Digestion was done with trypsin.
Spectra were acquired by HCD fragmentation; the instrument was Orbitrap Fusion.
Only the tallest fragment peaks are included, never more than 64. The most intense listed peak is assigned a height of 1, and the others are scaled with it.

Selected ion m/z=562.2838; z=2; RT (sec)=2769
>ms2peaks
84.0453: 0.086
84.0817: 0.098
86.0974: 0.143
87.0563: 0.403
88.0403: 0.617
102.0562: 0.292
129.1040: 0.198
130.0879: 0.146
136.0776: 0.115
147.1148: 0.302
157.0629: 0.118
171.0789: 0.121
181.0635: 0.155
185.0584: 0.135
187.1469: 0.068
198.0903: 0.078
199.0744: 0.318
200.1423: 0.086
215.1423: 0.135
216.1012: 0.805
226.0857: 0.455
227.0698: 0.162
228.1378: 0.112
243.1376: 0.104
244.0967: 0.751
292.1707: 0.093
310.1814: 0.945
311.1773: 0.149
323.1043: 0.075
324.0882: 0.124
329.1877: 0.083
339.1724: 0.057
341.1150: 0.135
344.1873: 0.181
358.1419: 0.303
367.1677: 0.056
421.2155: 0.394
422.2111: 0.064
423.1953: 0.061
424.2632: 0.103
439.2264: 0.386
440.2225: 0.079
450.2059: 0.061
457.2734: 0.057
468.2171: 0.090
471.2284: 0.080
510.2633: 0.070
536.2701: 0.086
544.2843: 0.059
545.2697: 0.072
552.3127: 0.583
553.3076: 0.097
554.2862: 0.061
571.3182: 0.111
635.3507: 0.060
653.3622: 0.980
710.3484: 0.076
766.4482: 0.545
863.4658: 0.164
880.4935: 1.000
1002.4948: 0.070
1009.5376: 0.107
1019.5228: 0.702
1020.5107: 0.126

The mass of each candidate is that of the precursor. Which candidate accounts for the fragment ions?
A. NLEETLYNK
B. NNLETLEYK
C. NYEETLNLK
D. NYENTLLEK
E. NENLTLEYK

Result: E, NENLTLEYK. Matching the b and y ions to the spectrum gives 3 for A, 7 for B, 2 for C, 2 for D and 11 for E.

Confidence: near certain, 99%
Ions assigned: [(880.49, "y7"), (653.36, "y5"), (310.18, "y2"), (216.10, "a2"), (244.10, "b2"), (552.31, "y4"), (766.45, "y6"), (226.09, "b2-H2O"), (87.06, "a1"), (421.22, "y3-H2O"), (439.23, "y3"), (358.14, "b3"), (147.11, "y1"), (102.06, "imm. E"), (129.10, "y1-H2O"), (344.19, "internal TLE"), (863.47, "y7-NH3"), (227.07, "b2-NH3"), (311.18, "internal NLT-H2O"), (130.09, "y1-NH3"), (86.10, "imm. L/I"), (215.14, "internal LT"), (341.12, "b3-NH3"), (136.08, "imm. Y"), (228.14, "internal NL"), (1009.54, "y8"), (243.14, "internal LE"), (84.08, "imm. K-NH3"), (292.17, "y2-H2O"), (200.14, "internal NL-CO"), (84.05, "imm. E-H2O"), (329.19, "internal NLT"), (471.23, "b4"), (187.15, "internal LT-CO"), (635.35, "y5-H2O"), (457.27, "internal LTLE")]